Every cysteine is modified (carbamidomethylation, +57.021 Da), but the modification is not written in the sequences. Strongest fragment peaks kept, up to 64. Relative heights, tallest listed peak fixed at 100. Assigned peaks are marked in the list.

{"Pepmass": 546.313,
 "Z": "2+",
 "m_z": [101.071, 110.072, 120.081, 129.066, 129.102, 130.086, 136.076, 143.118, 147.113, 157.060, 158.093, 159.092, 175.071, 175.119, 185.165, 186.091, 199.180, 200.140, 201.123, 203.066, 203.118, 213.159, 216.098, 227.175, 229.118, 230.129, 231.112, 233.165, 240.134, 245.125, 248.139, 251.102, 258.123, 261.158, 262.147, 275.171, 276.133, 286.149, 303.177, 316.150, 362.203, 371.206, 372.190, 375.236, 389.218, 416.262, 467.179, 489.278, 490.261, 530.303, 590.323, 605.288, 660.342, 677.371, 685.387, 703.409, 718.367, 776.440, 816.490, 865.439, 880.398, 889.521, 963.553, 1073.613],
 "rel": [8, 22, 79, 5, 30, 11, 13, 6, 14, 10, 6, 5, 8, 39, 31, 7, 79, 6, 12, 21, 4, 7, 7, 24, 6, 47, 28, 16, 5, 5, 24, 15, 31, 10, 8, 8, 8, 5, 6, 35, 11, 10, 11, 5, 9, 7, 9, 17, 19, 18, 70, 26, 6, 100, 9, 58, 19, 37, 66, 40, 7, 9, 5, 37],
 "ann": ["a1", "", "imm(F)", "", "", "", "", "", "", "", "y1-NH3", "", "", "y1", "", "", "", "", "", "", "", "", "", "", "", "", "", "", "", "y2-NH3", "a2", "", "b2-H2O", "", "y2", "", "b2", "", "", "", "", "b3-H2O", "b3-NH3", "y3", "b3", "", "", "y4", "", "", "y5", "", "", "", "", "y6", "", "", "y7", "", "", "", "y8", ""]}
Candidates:
  QFLLTNISR - 99%
PTMs: none | Formula: C49H82N14O14 | Monoisotopic mass: 1090.6135 Da | Explained intensity: 35% | Bond coverage: 8 of 8 | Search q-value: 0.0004 | Protein match: Imo32 protein (DASC09_039580, A0AAV5QP38) | Observed mass: 1090.611 Da

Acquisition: The biological material was derived from Saccharomycopsis capsularis. The study asks whether the tRNA-Leu(CAG) gene retained in Saccharomycopsis yeasts takes part in translation of CUG codons, which are normally read as serine. This dataset holds proteomics of S. capsularis strain CBS5638 grown vegetatively, with peptide fractions and a whole cell lysate analysed to check whether CUG sites are translated as Ser or Leu. Sample conditions: strain: CBS5638; material: cells; time: 3 days (vegetative growth); medium: YPD agar. Proteins were digested with trypsin. Note that the instrument was Q Exactive. Fragment m/z values are singly charged equivalents where a charge could be assigned, and as recorded otherwise.